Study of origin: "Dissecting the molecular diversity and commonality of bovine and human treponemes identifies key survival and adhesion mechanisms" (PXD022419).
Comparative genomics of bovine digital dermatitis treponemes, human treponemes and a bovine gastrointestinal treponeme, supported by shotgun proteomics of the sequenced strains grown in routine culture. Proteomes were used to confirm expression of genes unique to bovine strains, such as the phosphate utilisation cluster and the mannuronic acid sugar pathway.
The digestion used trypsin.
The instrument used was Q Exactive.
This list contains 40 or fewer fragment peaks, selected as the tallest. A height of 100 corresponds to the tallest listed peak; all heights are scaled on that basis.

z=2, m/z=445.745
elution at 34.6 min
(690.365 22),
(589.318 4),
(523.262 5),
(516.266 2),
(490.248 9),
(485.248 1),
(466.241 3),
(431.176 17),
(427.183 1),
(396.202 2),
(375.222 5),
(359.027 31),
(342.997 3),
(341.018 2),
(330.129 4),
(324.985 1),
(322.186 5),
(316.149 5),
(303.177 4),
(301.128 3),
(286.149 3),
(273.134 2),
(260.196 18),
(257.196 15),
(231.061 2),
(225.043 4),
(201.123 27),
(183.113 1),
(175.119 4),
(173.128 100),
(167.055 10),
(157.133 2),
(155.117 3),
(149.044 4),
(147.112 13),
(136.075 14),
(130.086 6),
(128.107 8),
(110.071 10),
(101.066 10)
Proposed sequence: TVTVDDIK [very strong]
Modifications: none
Chemical formula: C38H67N9O15
Calculated monoisotopic mass: 889.4757 Da
Intensity explained: 61%
Protein match: Lipoprotein (HMPREF9195_00249, A0AA87NRG9)
Protein positions: 86-93
Measured neutral mass: 889.475 Da
Fragment ions:
(690.365 22) (y6+),
(589.318 4) (y5+),
(523.262 5) (unknown),
(516.266 2) (b5+),
(490.248 9) (y4+),
(485.248 1) (unknown),
(466.241 3) (unknown),
(431.176 17) (int TVDD),
(427.183 1) (unknown),
(396.202 2) (unknown),
(375.222 5) (y3+),
(359.027 31) (unknown),
(342.997 3) (unknown),
(341.018 2) (unknown),
(330.129 4) (int VDD),
(324.985 1) (unknown),
(322.186 5) (unknown),
(316.149 5) (int TVD),
(303.177 4) (unknown),
(301.128 3) (unknown),
(286.149 3) (unknown),
(273.134 2) (unknown),
(260.196 18) (y2+),
(257.196 15) (unknown),
(231.061 2) (int DD),
(225.043 4) (unknown),
(201.123 27) (b2+),
(183.113 1) (b2-H2O+),
(175.119 4) (unknown),
(173.128 100) (a2+),
(167.055 10) (unknown),
(157.133 2) (unknown),
(155.117 3) (unknown),
(149.044 4) (unknown),
(147.112 13) (y1+),
(136.075 14) (unknown),
(130.086 6) (y1-NH3+),
(128.107 8) (unknown),
(110.071 10) (unknown),
(101.066 10) (unknown)